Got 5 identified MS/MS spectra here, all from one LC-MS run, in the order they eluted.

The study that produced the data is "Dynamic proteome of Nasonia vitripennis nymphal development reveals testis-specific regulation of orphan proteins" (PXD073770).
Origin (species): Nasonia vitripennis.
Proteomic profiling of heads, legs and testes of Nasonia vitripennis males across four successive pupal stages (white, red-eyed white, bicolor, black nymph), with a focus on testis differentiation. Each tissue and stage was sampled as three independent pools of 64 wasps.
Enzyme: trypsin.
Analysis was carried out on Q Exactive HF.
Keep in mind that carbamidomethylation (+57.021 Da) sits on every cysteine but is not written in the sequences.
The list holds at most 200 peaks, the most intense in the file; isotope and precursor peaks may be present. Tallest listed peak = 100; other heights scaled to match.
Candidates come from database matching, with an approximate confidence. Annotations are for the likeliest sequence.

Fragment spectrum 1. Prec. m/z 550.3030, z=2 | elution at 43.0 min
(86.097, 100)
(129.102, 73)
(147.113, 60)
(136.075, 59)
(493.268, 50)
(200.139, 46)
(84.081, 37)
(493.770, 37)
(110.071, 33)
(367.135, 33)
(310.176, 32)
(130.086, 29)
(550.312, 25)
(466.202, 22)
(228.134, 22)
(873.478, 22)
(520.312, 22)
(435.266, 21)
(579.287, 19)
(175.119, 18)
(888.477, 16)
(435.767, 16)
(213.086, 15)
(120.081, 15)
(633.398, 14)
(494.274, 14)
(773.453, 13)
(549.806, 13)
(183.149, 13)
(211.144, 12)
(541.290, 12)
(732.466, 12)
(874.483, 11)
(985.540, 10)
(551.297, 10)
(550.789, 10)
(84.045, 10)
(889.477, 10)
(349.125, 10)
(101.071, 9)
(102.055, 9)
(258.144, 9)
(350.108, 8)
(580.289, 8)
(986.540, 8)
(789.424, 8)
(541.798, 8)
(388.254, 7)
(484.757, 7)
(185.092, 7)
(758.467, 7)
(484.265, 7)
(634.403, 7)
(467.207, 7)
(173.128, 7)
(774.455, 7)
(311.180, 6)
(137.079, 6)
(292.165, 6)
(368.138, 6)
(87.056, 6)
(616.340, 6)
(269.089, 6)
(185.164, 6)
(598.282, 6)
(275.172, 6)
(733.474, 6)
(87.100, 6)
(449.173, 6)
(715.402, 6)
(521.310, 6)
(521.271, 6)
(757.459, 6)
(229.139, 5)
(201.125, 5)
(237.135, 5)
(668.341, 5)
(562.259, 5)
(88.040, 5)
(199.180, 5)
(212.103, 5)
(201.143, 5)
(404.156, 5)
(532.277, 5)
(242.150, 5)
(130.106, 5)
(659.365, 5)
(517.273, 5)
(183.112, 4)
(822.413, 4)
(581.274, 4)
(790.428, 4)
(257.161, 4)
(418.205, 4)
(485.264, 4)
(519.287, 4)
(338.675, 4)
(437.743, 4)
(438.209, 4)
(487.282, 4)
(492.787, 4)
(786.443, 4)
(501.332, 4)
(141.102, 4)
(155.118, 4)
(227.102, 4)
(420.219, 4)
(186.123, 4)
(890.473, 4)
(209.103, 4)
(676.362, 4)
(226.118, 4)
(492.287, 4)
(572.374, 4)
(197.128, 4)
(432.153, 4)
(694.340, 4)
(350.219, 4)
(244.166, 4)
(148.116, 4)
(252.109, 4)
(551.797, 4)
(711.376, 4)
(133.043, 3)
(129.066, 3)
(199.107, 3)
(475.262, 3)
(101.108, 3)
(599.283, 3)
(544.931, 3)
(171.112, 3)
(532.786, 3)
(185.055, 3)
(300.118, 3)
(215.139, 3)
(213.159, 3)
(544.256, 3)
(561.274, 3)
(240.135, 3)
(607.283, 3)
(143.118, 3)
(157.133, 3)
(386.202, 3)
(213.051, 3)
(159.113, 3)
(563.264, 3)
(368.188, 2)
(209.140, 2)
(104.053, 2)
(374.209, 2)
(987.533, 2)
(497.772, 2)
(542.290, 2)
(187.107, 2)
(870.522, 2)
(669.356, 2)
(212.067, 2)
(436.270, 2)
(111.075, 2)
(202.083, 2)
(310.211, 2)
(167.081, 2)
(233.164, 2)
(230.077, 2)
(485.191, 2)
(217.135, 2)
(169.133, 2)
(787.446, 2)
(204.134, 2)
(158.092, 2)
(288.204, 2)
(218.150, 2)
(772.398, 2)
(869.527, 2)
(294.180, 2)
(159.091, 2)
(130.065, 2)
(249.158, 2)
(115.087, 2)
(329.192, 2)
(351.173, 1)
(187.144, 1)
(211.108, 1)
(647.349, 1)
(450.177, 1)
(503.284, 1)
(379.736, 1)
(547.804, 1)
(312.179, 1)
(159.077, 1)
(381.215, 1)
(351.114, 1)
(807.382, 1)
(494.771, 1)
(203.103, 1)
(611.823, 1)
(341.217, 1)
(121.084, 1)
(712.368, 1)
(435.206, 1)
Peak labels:
y1 147.113
y2 310.176
y4 520.312
y5 633.398
y6 732.466
y7 869.527
y7(2+) 435.266
y8(2+) 492.287
b2 230.077
b3 367.135
b4 466.202
b5 579.287
b6(2+) 338.675
b7 789.424
y1-H2O 129.102
y1-NH3 130.086
y2-H2O 292.165
y4-NH3 503.284
b2-H2O 212.067
b2-NH3 213.051
b3-H2O 349.125
b3-NH3 350.108
b4-NH3 449.173
b5-H2O 561.274
b5-NH3 562.259
b7-NH3 772.398
a1 88.040
a2 202.083
a4 438.209
a5 551.297
prec-NH3(2+) 541.290
LP-CO internal 183.149
VL-CO internal 185.164
HV-CO internal 209.140
LP internal 211.144
VL internal 213.159
HV internal 237.135
NH internal 252.109
VLP internal 310.211
HVL internal 350.219
PLY internal 374.209
immonium K-NH3 84.081
immonium L/I 86.097
immonium N 87.056
immonium K 101.108
immonium H 110.071
immonium Y 136.075
immonium L/I isotope 87.100
immonium H isotope 111.075
y1-H2O isotope 130.106
immonium Y isotope 137.079
y1 isotope 148.116
y2 isotope 311.180
b3-NH3 isotope 351.114
b3 isotope 368.138
y7(2+) isotope 435.767
y7(2+) 2nd isotope 436.270
b4-NH3 isotope 450.177
b4 isotope 467.207
y8(2+) isotope 492.787
y4 isotope 521.310
b5-NH3 isotope 563.264
b5 isotope 580.289
y5 isotope 634.403
y6 isotope 733.474
b7 isotope 790.428
Candidates:
1. DNHVLPLYK picked at isotope +1 [0.99]
Chemical formula: C51H79N13O14 | Organism: Nasonia vitripennis | Precursor neutral mass: 1098.591 Da (M+1 peak)

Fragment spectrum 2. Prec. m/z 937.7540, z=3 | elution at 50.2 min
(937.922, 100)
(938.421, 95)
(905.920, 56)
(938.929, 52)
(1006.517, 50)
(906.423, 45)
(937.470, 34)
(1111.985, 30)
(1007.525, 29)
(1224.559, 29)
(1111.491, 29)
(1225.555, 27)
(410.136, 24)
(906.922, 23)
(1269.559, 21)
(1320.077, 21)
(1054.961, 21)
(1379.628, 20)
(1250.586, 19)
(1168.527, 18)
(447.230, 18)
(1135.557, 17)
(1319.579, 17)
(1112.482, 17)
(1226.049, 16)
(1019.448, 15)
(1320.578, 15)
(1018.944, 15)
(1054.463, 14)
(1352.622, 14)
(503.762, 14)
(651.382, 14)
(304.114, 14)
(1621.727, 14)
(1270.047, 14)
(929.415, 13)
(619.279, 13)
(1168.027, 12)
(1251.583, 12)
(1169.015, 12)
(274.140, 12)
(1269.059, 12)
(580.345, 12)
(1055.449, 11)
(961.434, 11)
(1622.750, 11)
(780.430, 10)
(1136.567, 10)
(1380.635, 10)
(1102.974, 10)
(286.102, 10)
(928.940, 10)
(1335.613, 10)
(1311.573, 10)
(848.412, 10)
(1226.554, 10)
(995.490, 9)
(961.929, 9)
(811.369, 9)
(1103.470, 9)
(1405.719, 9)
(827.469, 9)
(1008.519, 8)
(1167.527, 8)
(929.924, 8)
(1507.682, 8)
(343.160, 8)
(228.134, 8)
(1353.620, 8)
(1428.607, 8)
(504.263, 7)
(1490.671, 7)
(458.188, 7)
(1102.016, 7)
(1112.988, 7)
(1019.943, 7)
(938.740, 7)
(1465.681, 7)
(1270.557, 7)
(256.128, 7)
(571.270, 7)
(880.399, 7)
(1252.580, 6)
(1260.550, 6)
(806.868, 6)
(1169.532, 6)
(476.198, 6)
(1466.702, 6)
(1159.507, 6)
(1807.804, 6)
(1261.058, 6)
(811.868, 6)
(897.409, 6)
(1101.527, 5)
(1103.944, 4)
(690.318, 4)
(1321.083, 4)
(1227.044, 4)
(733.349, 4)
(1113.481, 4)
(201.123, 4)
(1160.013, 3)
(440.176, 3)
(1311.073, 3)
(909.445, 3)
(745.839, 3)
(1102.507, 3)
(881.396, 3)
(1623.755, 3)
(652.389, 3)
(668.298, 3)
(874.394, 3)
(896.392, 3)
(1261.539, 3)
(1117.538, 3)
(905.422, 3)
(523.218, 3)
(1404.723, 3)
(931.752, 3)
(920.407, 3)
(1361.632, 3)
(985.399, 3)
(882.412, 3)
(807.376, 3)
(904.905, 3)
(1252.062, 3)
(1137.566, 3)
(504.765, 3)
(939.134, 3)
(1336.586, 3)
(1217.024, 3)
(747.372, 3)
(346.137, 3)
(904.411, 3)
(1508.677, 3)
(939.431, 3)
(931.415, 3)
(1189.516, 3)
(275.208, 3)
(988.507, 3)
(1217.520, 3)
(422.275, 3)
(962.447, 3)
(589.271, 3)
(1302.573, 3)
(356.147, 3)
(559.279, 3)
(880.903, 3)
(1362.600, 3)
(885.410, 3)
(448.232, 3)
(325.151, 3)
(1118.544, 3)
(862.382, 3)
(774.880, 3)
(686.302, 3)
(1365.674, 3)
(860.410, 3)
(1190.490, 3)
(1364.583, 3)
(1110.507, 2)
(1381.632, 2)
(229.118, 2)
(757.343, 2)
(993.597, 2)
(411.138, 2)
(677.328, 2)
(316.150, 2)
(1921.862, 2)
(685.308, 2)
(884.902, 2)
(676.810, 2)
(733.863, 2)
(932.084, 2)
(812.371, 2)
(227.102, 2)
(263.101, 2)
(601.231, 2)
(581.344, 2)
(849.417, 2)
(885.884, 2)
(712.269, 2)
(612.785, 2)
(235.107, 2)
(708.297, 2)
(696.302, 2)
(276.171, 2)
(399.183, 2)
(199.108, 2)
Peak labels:
y2 275.208
y3 422.275
y5 580.345
y6 651.382
y7 780.430
y9 1006.517
y9(2+) 503.762
y10 1135.557
y11 1250.586
y12 1379.628
y12(2+) 690.318
y13 1507.682
y14 1621.727
y14(2+) 811.369
y15 1807.804
y15(2+) 904.411
y16 1921.862
y16(2+) 961.434
y17(2+) 1018.944
y18(2+) 1054.463
y19(2+) 1111.491
y22(2+) 1269.059
y23(2+) 1319.579
b3 274.140
b5 476.198
b11 1189.516
y9-H2O 988.507
y10-H2O 1117.538
y10-H2O(2+) 559.279
y12-H2O 1361.632
y12-NH3 1362.600
y13-NH3 1490.671
y13-NH3(2+) 745.839
y19-NH3(2+) 1102.974
y20-NH3(2+) 1159.507
y21-NH3(2+) 1217.024
y22-NH3(2+) 1260.550
y23-NH3(2+) 1311.073
b3-H2O 256.128
b4-H2O 343.160
b5-H2O 458.188
b6-H2O 571.270
b7-H2O 685.308
b7-NH3 686.302
b8-NH3 757.343
prec-H2O(3+) 931.415
EP-CO internal 199.108
DL-CO internal 201.123
EP internal 227.102
LN internal 228.134
DL internal 229.118
FK internal 276.171
TSD-H2O internal 286.102
TSD internal 304.114
SDL internal 316.150
EPE internal 356.147
y9(2+) isotope 504.263
y9(2+) 2nd isotope 504.765
y5 isotope 581.344
y6 isotope 652.389
y14(2+) isotope 811.868
y14(2+) 2nd isotope 812.371
y15(2+) isotope 904.905
prec-H2O(3+) isotope 931.752
prec-H2O(3+) 2nd isotope 932.084
y16(2+) isotope 961.929
y9 isotope 1007.525
y9 2nd isotope 1008.519
y17(2+) isotope 1019.448
y17(2+) 2nd isotope 1019.943
y18(2+) isotope 1054.961
y19-NH3(2+) isotope 1103.470
y19(2+) isotope 1111.985
y19(2+) 2nd isotope 1112.482
y19(2+) 3rd isotope 1112.988
y10-H2O isotope 1118.544
y10 isotope 1136.567
y10 2nd isotope 1137.566
y20-NH3(2+) isotope 1160.013
y21-NH3(2+) isotope 1217.520
y11 isotope 1251.583
y11 2nd isotope 1252.580
y22-NH3(2+) isotope 1261.058
y22(2+) isotope 1269.559
y23-NH3(2+) isotope 1311.573
y23(2+) isotope 1320.077
y23(2+) 2nd isotope 1320.578
y23(2+) 3rd isotope 1321.083
y12 isotope 1380.635
y12 2nd isotope 1381.632
y13 isotope 1508.677
Candidates:
1. TATSDLNADNWNQEDEPEEAGTFKK picked at isotope +1 [0.99]
Chemical formula: C118H176N32O48 | Organism: Nasonia vitripennis | Precursor neutral mass: 2810.240 Da (M+1 peak)

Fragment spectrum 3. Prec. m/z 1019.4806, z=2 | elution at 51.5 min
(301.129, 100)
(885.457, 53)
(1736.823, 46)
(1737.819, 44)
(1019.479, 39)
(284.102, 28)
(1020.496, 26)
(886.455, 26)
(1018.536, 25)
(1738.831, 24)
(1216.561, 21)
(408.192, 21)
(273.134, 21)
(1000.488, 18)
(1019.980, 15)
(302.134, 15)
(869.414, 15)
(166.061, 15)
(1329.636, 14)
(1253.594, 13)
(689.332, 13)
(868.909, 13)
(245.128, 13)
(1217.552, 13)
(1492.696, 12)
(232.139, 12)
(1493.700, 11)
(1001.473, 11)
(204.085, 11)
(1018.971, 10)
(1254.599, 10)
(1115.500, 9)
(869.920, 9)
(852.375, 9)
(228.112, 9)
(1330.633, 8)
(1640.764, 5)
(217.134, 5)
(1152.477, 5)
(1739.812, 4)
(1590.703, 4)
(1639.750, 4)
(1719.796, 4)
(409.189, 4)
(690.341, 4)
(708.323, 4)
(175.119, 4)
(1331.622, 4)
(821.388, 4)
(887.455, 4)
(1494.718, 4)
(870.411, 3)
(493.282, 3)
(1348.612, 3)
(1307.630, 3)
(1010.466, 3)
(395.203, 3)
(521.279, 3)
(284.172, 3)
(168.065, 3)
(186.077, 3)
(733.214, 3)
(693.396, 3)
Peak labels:
y2 284.172
y6 689.332
y8 885.457
y9 1000.488
y10 1115.500
y11 1216.561
y12 1329.636
y13 1492.696
y14 1639.750
y15 1736.823
y15(2+) 868.909
b2 301.129
b5 708.323
b6 821.388
b9 1152.477
b11 1348.612
y3-NH3 395.203
y15-NH3 1719.796
a2 273.134
prec-NH3(2+) 1010.466
prec(2+) 1018.971
PF-CO internal 217.134
PF internal 245.128
PFY internal 408.192
b2 isotope 302.134
y6 isotope 690.341
y15(2+) isotope 869.414
y15(2+) 2nd isotope 869.920
y8 isotope 886.455
y8 2nd isotope 887.455
prec(2+) isotope 1019.479
prec(2+) 2nd isotope 1019.980
y12 isotope 1330.633
y13 isotope 1493.700
y14 isotope 1640.764
y15 isotope 1737.819
y15 2nd isotope 1738.831
Candidates:
1. YHPFYITDDPVGGYQHK picked at isotope +1 [0.99]
Chemical formula: C96H129N23O27 | Organism: Nasonia vitripennis | Precursor neutral mass: 2036.947 Da (M+1 peak)

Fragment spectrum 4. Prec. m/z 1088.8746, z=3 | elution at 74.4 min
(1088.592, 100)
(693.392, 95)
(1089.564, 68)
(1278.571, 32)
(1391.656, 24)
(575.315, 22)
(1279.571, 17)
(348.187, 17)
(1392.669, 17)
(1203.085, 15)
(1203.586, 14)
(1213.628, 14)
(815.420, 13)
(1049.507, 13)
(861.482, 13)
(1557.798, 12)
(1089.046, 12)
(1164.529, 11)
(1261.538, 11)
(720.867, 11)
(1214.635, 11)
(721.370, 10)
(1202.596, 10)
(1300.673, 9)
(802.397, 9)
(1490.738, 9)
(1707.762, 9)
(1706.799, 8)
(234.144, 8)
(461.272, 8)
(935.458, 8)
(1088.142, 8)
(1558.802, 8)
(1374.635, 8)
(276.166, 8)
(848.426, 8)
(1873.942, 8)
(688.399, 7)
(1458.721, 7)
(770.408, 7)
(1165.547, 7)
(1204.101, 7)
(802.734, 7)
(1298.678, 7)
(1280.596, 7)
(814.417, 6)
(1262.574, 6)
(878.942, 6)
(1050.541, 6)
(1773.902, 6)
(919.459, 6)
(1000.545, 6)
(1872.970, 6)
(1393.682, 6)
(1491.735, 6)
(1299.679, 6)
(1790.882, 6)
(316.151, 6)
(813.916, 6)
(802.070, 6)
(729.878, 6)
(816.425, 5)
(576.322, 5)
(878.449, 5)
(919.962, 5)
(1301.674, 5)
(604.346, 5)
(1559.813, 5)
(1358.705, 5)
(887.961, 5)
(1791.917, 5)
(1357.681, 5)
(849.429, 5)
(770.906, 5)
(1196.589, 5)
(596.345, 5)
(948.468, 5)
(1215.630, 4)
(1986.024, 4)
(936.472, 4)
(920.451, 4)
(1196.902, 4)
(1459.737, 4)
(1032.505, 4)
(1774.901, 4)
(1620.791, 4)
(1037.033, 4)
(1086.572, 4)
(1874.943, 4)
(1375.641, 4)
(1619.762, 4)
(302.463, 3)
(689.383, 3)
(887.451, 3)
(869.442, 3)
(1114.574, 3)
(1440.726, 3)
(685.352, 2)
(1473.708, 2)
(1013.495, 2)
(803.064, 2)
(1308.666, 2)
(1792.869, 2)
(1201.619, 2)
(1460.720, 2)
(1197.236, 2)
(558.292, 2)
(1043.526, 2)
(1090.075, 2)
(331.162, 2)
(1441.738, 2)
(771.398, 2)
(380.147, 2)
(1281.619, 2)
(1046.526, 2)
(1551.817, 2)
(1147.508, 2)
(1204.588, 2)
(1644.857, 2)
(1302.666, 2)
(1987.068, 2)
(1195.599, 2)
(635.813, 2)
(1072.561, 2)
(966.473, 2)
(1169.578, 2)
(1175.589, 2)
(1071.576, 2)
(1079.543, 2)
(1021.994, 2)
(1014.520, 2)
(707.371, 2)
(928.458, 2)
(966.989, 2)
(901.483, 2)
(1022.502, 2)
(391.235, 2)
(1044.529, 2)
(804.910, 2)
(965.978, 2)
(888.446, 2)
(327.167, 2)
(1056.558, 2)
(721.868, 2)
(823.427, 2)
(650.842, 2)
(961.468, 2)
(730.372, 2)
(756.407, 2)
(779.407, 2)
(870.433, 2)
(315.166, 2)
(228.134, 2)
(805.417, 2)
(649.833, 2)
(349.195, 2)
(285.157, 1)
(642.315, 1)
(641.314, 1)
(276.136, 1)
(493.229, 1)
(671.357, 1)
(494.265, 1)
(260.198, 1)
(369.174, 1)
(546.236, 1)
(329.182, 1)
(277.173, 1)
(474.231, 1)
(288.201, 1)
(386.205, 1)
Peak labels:
y2 234.144
y3 348.187
y4 461.272
y5 575.315
y6 688.399
y7 848.426
y8 935.458
y9 1049.507
y10 1164.529
y11 1278.571
y12 1391.656
y13 1490.738
y14 1619.762
y15 1706.799
b3 285.157
b4 386.205
b5 546.236
b7 815.420
b10 1114.574
b11 1213.628
b12 1300.673
b12(2+) 650.842
b13 1357.681
b14 1458.721
b14(2+) 729.878
b15 1557.798
b15(2+) 779.407
b16 1644.857
b17 1773.902
b17(2+) 887.451
b18 1872.970
b19 1986.024
b20(2+) 1050.541
y3-NH3 331.162
y5-NH3 558.292
y10-NH3 1147.508
y11-NH3 1261.538
y12-NH3 1374.635
y13-NH3 1473.708
b4-NH3 369.174
b6-H2O 641.314
b11-NH3 1196.589
b12-NH3(2+) 642.315
b14-H2O 1440.726
b14-H2O(2+) 720.867
b15-H2O(2+) 770.408
b16-H2O(2+) 813.916
b16-NH3(2+) 814.417
b17-H2O(2+) 878.449
b18-NH3(2+) 928.458
a10 1086.572
LN internal 228.134
VNT internal 315.166
VSE internal 316.151
y5 isotope 576.322
b14-H2O(2+) isotope 721.370
b14-H2O(2+) 2nd isotope 721.868
b15-H2O(2+) isotope 770.906
b7 isotope 816.425
y7 isotope 849.429
b17(2+) isotope 887.961
b11 isotope 1214.635
b11 2nd isotope 1215.630
y11 isotope 1279.571
b12 isotope 1301.674
b12 2nd isotope 1302.666
y12-NH3 isotope 1375.641
y12 isotope 1392.669
y12 2nd isotope 1393.682
b14-H2O isotope 1441.738
b14 isotope 1459.737
y13 isotope 1491.735
b15 isotope 1558.802
b15 2nd isotope 1559.813
b17 isotope 1774.901
Candidates:
1. AVNTCIRPTTVSGTVSEVLNDNSCINLNSK picked at isotope +1 [0.99]
Chemical formula: C133H227N41O50S2 | Organism: Nasonia vitripennis | Precursor neutral mass: 3263.602 Da (M+1 peak)

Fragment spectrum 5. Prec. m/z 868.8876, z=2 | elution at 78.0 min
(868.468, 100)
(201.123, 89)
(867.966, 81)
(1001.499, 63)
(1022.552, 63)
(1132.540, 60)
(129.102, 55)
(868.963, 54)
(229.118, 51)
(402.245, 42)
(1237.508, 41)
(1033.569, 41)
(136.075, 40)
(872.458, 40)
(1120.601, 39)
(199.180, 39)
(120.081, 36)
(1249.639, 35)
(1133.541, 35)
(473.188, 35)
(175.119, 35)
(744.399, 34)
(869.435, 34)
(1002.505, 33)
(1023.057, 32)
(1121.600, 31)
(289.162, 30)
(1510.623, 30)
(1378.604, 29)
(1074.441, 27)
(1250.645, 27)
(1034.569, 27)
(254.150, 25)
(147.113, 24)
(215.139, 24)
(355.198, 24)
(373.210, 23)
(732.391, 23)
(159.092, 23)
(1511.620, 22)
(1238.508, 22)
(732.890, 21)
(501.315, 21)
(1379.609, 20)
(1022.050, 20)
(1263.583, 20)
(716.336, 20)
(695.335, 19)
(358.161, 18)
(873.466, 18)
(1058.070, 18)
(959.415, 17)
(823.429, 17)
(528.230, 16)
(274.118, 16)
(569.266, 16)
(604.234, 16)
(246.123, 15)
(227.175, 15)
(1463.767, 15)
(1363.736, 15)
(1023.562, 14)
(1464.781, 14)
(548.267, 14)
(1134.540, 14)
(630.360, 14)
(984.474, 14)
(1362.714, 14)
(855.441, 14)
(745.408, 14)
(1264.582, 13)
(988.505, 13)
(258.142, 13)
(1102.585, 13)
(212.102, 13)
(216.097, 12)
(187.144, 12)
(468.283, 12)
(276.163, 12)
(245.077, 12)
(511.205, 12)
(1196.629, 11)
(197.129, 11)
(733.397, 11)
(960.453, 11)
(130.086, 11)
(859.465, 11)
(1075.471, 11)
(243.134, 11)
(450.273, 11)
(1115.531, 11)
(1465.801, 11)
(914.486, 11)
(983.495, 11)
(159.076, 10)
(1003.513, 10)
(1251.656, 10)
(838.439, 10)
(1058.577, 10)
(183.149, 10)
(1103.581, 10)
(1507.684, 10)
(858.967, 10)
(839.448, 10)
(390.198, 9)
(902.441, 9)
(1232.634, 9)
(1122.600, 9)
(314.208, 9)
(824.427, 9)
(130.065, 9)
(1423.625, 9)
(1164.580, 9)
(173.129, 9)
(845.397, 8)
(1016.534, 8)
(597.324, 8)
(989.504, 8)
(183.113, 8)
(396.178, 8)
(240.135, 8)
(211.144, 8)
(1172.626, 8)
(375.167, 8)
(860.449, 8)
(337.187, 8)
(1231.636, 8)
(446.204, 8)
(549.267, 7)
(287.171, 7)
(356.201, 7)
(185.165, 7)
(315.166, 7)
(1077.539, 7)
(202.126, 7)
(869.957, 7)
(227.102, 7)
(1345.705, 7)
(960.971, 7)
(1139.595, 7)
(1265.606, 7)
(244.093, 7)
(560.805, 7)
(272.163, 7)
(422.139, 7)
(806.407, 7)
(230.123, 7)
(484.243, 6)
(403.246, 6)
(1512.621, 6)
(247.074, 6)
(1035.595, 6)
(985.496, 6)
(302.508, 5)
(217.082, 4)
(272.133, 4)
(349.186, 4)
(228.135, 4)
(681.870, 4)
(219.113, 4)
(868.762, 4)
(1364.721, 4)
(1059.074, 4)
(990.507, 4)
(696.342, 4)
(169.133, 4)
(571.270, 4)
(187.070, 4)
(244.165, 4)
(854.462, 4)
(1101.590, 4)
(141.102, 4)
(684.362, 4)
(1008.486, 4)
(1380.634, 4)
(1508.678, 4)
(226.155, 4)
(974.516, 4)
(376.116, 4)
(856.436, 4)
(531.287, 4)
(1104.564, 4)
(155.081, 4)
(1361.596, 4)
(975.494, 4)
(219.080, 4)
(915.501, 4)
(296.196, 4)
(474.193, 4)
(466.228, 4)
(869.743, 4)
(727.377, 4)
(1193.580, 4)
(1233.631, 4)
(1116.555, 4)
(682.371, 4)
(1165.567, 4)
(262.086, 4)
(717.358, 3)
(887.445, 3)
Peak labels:
y1 175.119
y2 289.162
y3 402.245
y4 501.315
y5 630.360
y6 744.399
y7 872.458
y8 1001.499
y9 1132.540
y10 1263.583
y11 1378.604
b2 229.118
b3 358.161
b4 473.188
b5 604.234
y2-NH3 272.133
y6-NH3 727.377
y8-H2O 983.495
y8-NH3 984.474
a2 201.123
EDM internal 376.116
a2 isotope 202.126
b2 isotope 230.123
y3 isotope 403.246
b4 isotope 474.193
y6 isotope 745.408
y7 isotope 873.466
y8 isotope 1002.505
y8 2nd isotope 1003.513
y9 isotope 1133.541
y9 2nd isotope 1134.540
y10 isotope 1264.582
y11 isotope 1379.609
Candidates:
1. DLEDMMEQNEVLNR picked at isotope +1 [0.99]
Chemical formula: C69H114N20O28S2 | Precursor neutral mass: 1735.761 Da (M+1 peak)